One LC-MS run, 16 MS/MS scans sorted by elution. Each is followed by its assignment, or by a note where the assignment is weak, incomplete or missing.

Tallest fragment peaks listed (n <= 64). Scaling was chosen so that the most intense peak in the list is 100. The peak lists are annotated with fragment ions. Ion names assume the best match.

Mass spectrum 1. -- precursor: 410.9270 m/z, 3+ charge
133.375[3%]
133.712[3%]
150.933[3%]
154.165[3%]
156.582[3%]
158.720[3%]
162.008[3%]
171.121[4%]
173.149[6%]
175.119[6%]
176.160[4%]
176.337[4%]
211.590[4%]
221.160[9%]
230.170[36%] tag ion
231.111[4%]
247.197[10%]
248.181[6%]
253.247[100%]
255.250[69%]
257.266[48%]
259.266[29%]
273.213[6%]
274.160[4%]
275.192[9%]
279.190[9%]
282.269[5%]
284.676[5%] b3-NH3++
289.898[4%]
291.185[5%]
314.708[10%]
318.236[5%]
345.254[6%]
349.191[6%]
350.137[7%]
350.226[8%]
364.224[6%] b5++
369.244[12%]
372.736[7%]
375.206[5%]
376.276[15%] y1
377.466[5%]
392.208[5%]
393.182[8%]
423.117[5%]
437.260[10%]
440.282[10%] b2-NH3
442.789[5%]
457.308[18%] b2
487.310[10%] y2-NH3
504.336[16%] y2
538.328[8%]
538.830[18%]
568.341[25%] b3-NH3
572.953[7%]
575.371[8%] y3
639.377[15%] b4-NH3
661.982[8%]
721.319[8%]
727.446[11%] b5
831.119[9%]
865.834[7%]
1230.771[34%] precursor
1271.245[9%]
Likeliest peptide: (tmt)-RAQAAQK(tmt)
Confidence: medium, 75%

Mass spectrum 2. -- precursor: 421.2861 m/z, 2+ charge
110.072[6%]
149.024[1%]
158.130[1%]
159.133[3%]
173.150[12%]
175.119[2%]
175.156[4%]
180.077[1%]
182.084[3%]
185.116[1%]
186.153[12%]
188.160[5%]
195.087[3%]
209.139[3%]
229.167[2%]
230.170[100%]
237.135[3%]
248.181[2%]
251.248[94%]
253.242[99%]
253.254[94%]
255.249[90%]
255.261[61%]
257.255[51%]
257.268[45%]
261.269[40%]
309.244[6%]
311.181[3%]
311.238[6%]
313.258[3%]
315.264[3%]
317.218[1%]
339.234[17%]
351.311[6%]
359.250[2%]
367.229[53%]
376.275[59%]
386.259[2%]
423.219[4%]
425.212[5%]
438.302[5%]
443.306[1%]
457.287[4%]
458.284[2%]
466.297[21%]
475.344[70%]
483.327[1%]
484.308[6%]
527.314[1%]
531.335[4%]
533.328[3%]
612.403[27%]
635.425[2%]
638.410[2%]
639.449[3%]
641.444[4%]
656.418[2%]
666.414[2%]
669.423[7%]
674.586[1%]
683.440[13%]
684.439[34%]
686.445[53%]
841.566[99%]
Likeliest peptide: no confident match

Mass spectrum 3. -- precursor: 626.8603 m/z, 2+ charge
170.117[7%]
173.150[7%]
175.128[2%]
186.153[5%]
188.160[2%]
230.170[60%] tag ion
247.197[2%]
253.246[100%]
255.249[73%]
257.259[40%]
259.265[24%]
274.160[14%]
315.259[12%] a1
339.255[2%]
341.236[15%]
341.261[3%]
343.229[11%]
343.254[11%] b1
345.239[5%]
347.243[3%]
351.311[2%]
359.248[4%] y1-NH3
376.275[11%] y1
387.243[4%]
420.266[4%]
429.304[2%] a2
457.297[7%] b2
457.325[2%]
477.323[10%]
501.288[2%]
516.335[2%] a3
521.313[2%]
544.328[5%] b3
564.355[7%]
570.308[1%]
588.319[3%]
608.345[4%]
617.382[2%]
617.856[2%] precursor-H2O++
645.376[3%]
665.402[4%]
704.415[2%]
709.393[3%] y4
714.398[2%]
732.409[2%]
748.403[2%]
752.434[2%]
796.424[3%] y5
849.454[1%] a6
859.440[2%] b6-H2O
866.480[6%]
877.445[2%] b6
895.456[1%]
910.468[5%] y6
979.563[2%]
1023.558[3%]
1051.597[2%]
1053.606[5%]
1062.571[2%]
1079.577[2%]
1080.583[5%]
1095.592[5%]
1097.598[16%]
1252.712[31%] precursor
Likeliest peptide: (tmt)-INSAMMK(tmt)
Confidence: low, 45%

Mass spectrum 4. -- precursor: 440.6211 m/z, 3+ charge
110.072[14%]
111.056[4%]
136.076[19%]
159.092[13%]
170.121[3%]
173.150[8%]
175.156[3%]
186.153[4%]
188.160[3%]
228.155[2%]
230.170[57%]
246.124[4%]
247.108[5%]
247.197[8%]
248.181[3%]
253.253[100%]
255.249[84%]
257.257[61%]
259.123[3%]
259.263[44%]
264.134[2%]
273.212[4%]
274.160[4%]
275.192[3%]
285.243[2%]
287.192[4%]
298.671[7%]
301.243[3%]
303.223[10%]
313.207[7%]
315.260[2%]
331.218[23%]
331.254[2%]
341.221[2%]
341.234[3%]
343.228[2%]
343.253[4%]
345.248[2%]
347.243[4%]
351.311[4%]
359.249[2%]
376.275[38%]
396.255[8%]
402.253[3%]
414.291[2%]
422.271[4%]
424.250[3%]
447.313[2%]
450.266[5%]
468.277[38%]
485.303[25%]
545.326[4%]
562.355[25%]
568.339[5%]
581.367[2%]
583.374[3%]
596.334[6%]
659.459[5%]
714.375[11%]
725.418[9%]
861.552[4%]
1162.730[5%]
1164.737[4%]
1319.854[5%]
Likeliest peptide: unidentified

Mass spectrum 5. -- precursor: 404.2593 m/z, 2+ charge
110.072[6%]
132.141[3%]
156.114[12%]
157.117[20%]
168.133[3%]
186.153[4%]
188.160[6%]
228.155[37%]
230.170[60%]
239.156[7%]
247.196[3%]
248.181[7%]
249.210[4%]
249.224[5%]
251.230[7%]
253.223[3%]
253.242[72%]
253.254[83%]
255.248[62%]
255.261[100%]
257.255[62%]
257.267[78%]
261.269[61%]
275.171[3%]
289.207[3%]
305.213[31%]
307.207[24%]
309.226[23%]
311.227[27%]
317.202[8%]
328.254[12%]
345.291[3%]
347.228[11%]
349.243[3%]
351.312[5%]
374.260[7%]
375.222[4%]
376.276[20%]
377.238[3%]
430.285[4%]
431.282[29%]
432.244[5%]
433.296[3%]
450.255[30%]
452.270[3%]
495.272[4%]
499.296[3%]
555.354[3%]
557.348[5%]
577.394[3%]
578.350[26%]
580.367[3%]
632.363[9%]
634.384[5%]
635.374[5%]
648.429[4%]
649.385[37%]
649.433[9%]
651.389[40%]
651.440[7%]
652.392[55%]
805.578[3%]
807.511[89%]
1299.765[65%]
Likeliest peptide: no peptide assigned

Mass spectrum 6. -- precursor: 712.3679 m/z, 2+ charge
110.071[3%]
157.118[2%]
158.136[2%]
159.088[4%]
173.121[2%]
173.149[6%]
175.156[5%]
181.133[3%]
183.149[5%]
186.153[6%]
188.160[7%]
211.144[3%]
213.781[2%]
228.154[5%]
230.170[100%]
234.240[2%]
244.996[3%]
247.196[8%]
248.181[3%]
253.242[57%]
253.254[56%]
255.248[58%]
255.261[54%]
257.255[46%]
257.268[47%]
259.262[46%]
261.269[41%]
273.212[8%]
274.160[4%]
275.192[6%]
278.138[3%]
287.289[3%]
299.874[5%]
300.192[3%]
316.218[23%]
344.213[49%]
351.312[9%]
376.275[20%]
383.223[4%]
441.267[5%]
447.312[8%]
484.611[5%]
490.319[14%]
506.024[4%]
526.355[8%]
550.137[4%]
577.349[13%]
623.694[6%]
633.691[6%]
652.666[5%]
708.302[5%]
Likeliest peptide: no peptide assigned

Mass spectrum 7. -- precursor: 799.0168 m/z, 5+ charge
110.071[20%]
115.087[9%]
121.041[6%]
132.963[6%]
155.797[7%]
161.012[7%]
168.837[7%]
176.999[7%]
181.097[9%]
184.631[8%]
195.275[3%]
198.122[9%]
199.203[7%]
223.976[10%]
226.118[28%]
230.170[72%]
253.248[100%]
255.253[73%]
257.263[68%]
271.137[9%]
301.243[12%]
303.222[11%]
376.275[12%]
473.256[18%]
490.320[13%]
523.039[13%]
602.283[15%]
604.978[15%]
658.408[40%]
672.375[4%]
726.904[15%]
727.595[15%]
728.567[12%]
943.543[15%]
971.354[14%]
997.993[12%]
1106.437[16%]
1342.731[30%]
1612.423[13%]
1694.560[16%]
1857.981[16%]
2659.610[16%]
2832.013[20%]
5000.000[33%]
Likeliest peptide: no reliable match

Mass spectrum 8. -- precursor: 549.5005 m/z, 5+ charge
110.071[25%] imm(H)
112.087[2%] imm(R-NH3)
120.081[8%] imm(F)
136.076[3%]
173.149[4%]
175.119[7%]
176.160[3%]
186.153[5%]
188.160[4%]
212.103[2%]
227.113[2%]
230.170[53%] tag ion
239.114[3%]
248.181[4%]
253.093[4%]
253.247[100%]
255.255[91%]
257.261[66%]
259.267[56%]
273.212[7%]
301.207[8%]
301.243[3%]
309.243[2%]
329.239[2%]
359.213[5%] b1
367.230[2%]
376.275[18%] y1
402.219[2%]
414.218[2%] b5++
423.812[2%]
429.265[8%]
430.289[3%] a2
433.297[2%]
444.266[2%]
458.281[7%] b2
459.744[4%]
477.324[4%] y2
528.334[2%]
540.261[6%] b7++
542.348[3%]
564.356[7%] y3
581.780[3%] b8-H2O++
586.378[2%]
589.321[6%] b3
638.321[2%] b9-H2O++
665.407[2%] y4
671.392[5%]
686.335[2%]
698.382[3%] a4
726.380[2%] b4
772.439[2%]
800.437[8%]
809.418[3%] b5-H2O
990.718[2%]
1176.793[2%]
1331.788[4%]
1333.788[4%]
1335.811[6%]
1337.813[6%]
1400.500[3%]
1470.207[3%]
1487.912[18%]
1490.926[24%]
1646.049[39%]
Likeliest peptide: (tmt)-EVMHTHDTIFASRPNLTSTK(tmt)
Confidence: fairly high, 90%
Matched intensity: 23%
Bonds covered: 10 of 19
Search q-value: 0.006

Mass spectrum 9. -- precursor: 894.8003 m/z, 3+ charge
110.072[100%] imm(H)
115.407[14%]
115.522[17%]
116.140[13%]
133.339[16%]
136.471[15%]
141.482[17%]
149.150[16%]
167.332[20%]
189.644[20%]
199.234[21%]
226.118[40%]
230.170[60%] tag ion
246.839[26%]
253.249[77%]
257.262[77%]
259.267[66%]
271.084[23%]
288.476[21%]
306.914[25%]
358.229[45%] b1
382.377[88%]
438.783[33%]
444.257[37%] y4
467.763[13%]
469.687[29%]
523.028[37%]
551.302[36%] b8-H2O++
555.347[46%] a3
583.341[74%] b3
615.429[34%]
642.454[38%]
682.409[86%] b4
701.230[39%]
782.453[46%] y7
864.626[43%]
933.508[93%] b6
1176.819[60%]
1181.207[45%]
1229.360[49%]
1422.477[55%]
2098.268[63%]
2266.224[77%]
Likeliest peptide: (tmt)-QPQVHNVSVSSSGGSGYPQLPTAR
Confidence: fairly high, 90%
Matched intensity: 34%
Bonds covered: 6 of 23
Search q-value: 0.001

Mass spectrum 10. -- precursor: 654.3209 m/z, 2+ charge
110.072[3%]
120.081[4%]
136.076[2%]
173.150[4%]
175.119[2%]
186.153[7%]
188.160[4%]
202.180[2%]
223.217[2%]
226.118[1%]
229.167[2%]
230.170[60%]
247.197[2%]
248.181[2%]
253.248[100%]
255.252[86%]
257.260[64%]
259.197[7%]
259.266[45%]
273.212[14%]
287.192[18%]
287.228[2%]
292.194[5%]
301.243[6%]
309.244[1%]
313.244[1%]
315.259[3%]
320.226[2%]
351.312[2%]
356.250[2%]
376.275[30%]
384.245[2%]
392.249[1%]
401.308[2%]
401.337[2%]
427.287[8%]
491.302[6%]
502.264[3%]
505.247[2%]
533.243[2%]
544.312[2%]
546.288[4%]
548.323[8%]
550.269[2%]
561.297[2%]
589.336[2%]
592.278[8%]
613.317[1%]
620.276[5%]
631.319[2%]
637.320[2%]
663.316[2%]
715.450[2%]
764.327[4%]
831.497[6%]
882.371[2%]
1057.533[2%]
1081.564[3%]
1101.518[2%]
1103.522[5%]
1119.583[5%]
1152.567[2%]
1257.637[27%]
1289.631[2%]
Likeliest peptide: not identified

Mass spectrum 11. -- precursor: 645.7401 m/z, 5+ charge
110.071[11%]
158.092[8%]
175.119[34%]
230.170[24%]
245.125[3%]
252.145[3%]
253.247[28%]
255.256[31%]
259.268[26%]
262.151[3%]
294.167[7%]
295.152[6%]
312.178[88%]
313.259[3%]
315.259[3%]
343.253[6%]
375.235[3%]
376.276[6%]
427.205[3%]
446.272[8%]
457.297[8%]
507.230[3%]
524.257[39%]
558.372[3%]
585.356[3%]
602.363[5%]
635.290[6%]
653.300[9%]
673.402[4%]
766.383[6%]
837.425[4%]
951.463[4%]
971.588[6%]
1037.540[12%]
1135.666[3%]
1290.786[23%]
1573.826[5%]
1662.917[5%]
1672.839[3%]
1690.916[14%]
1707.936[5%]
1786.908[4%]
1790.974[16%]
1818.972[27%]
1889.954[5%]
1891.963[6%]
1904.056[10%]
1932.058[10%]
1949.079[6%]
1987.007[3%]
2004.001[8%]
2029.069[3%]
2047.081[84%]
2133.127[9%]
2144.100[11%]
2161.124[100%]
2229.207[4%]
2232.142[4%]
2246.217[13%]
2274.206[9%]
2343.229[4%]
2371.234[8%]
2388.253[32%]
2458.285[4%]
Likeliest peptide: not identified

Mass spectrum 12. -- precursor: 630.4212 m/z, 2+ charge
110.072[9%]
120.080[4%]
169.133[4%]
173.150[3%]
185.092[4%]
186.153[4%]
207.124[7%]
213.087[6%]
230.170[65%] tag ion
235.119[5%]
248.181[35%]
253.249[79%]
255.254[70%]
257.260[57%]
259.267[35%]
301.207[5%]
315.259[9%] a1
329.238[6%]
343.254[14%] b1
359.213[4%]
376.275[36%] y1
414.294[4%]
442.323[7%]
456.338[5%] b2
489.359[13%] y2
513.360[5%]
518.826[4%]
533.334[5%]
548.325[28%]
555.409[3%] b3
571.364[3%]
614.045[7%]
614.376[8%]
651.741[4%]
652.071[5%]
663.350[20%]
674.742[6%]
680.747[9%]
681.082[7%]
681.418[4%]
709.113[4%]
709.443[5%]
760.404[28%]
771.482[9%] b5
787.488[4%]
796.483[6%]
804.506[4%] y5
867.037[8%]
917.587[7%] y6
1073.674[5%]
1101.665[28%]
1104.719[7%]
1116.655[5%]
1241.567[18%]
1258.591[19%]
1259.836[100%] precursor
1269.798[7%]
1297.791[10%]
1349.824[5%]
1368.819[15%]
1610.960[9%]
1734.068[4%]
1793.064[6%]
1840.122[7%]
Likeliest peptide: (tmt)-IIVTDLK(tmt)
Confidence: very low, 30%

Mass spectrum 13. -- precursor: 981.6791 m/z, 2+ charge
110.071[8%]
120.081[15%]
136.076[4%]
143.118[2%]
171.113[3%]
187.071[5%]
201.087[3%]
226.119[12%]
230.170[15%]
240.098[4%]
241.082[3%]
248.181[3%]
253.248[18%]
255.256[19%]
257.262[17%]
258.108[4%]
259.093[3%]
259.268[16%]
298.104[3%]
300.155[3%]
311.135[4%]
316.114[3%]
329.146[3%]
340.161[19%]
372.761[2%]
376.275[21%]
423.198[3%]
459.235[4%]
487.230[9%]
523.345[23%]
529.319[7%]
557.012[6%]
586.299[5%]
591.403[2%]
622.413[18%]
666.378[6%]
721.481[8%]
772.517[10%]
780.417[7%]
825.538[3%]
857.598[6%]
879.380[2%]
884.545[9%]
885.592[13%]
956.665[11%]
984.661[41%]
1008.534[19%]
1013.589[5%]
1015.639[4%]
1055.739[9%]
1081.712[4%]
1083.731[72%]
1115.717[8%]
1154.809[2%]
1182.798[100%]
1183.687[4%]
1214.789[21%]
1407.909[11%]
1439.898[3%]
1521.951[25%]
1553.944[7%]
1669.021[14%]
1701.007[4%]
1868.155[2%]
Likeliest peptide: no confident match

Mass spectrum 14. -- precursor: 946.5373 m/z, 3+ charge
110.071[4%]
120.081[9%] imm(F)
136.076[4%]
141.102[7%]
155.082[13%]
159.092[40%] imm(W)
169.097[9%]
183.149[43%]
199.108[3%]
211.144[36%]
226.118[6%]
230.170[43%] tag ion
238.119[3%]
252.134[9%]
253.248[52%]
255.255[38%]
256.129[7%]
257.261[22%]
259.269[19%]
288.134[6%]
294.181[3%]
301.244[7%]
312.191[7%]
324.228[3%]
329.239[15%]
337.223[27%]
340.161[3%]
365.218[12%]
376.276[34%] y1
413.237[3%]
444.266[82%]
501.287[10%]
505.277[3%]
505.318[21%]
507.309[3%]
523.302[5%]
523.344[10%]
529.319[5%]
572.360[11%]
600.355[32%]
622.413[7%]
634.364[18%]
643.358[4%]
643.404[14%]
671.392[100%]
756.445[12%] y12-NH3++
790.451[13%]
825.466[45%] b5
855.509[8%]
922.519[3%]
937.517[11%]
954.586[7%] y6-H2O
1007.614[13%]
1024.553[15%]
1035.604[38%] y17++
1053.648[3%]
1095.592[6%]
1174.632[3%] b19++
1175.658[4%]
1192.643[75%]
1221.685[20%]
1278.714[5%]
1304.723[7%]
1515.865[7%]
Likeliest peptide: (tmt)-FFMLGNLWAIVSSLGTPRQNK(tmt)
Confidence: very low, 20%
Also possible: (tmt)-HK(tmt)SSSGSLGPGGLDLTQSFFK(tmt) [very low, 10%]
The evidence is split between these peptides.

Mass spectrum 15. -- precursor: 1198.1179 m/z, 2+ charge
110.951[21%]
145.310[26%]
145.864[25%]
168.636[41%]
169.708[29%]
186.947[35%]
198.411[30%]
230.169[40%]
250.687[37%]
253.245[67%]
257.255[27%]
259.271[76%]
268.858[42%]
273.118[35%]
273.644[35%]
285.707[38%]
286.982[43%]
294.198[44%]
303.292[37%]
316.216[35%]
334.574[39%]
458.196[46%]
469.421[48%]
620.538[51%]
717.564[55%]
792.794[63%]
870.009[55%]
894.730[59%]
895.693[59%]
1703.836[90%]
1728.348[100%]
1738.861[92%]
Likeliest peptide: no confident match

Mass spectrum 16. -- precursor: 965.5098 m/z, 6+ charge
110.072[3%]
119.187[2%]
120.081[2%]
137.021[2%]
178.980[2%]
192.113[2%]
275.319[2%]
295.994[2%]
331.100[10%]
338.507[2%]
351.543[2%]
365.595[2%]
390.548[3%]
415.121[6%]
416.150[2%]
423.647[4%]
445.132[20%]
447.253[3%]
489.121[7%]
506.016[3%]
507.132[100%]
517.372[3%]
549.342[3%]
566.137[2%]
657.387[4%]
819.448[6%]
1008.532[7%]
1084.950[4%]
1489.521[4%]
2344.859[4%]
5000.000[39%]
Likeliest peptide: unknown

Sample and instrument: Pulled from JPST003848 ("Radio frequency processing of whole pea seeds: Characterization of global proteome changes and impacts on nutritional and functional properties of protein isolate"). The sample originates from Lathyrus oleraceus subsp. oleraceus. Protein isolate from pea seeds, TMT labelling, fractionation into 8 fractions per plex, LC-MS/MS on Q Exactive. Conditions of this sample: material: seed protein isolate. Proteins were digested with trypsin. Measured on Q Exactive.